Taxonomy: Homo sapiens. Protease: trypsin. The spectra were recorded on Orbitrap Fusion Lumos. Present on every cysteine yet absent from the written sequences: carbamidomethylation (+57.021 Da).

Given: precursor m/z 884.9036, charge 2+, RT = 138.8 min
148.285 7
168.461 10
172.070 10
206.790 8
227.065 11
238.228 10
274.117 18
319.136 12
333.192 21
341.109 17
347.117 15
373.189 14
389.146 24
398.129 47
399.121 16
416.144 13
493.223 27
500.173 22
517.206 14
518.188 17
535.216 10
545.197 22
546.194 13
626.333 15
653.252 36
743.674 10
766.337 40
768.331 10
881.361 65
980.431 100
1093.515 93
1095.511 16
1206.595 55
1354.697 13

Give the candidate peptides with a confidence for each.
- EDNGFLIVDLCCWK [confident]

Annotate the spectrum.
* 980.43 = y7
* 1093.52 = y8
* 881.36 = y6
* 1206.60 = y9
* 398.13 = b4-H2O
* 766.34 = y5
* 653.25 = y4
* 493.22 = y3
* 389.15 = int DLC
* 545.20 = b5-H2O
* 333.19 = y2
* 341.11 = b3-H2O
* 347.12 = int CW
* 416.14 = b4
* 227.07 = b2-H2O
* 172.07 = int NG